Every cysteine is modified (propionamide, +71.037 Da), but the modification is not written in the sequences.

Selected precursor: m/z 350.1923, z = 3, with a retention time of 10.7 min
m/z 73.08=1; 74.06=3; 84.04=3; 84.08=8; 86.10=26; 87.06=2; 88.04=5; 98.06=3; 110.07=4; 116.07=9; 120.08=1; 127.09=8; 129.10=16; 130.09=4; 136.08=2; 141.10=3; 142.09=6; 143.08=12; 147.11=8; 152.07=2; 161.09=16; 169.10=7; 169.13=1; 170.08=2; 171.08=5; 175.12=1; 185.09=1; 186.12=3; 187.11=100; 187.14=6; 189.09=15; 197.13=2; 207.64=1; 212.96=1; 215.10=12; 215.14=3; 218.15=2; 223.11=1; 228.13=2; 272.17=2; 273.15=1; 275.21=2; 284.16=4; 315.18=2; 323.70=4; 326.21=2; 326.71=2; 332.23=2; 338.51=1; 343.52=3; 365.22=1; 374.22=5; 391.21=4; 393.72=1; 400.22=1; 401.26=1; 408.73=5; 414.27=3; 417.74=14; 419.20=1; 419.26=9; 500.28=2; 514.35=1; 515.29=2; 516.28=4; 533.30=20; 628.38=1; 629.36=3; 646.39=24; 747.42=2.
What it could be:
* DVSTLNSGKK [confident, 99%]
Precursor mass error: -0.9 ppm
Matched intensity: 77%
Bonds covered: 8 of 9
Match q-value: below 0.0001
Taxon: Bos taurus
Precursor neutral mass: 1047.555 Da
Residues the ladder does not order: D1-V2
Labelled peaks: 74.06: y1²⁺; 84.08: immonium K-NH3; 86.10: immonium L/I; 87.06: immonium N; 88.04: a1; 129.10: y1-H2O; 130.09: y1-NH3; 147.11: y1; 161.09: internal-ST-CO; 171.08: internal-ST-H2O; 186.12: internal-GK; 187.11: a2; 187.14: internal-TL-CO; 189.09: internal-ST; 197.13: internal-TL-H2O; 215.10: b2; 215.14: internal-TL; 228.13: internal-LN; 273.15: internal-SGK; 275.21: y2; 323.70: y6²⁺; 332.23: y3; 365.22: y7-H2O²⁺; 374.22: y7²⁺; 401.26: y4-H2O; 408.73: y8-H2O²⁺; 417.74: y8²⁺; 419.26: y4; 515.29: y5-H2O; 516.28: y5-NH3; 533.30: y5; 628.38: y6-H2O; 629.36: y6-NH3; 646.39: y6

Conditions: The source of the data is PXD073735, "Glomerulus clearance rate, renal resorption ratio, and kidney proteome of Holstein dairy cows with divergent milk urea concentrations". The material is from Bos taurus. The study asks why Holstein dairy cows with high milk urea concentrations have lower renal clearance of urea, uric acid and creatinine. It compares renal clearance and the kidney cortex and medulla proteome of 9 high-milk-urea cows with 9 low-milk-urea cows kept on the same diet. The sample: strain: German Holstein; material: kidney cortex and medulla; medium: total mixed ration, 15% crude protein. For digestion, trypsin was used. Mass spectrometer: Q Exactive HF.